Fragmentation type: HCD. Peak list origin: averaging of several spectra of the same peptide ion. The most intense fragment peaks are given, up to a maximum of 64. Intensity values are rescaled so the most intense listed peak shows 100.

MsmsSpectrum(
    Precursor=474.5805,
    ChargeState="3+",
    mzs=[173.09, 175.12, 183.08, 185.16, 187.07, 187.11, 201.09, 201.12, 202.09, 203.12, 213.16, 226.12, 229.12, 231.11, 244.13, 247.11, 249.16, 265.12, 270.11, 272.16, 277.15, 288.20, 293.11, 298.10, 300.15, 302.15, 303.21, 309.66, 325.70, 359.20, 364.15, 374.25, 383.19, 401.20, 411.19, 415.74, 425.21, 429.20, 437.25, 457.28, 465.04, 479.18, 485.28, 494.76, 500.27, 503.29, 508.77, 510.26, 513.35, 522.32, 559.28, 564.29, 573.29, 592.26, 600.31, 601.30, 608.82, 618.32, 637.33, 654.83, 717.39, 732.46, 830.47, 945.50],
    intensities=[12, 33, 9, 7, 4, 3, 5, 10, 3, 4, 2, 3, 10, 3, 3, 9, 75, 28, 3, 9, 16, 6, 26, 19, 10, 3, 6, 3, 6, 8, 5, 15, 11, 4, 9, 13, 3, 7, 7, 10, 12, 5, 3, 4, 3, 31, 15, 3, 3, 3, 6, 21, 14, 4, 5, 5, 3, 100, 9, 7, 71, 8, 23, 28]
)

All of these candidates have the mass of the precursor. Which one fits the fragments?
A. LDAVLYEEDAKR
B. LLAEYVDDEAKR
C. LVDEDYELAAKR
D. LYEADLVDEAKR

Candidate D.

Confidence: near certain, 99%
Annotation: 175.12: y(1) | 303.21: y(2) | 374.25: y(3) | 503.29: y(4) | 618.32: y(5) | 309.66: y(5)++ | 717.39: y(6) | 359.20: y(6)++ | 830.47: y(7) | 415.74: y(7)++ | 945.50: y(8) | 508.77: y(9)++ | 573.29: y(10)++ | 654.83: y(11)++ | 277.15: b(2) | 592.26: b(5) | 485.28: y(4)-H2O | 600.31: y(5)-H2O | 601.30: y(5)-NH3 | 564.29: y(10)-H2O++ | 249.16: a(2) | 173.09: internal-EA-CO | 183.08: internal-EA-H2O | 185.16: internal-LV-CO | 187.07: internal-AD | 201.09: internal-EA | 201.12: internal-DL-CO | 213.16: internal-LV | 229.12: internal-DL | 265.12: internal-YE-CO | 293.11: internal-YE | 300.15: internal-ADL | 364.15: internal-YEA | 429.20: internal-EADL | 479.18: internal-YEAD